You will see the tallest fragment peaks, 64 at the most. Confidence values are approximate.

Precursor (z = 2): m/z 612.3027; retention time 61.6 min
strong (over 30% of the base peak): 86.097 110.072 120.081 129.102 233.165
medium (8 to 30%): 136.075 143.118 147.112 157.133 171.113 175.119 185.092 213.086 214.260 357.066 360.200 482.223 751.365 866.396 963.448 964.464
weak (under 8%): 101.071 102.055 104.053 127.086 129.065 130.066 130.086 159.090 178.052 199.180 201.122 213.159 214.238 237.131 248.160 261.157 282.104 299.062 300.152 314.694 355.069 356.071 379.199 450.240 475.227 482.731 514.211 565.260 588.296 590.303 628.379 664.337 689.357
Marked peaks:
m/z 147.112: y1 +K
m/z 248.160: y2 +T
m/z 379.199: y3 +M
m/z 450.240: y4 +A
m/z 565.260: y5 +D
m/z 664.337: y6 +V
m/z 751.365: y7 +S
m/z 866.396: y8 +D
m/z 963.448: y9 +P
m/z 482.223: y9²⁺
m/z 261.157: b2 +LF
m/z 129.102: y1-H2O
m/z 130.086: y1-NH3
m/z 233.165: a2
m/z 185.092: internal PD-CO
m/z 213.086: internal PD
m/z 514.211: internal PDSVD
m/z 86.097: immonium L/I
m/z 104.053: immonium M
m/z 120.081: immonium F
Assignment: LFPDSVDAMTK, probability 0.99
PTMs: none
Chemical formula: C54H86N12O18S
Theoretical neutral mass: 1222.5904 Da
Intensity explained: 59%
Backbone bonds with an ion: 9 of 10
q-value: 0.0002
Protein: Uncharacterized protein (DPMN_114026, A0A9D4KJ51)
Neutral mass: 1222.591 Da
Order not shown by the fragments: L1-F2

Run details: The sample was sourced from Dreissena polymorpha. The enzyme used for digestion was trypsin. Spectra from Q Exactive HF.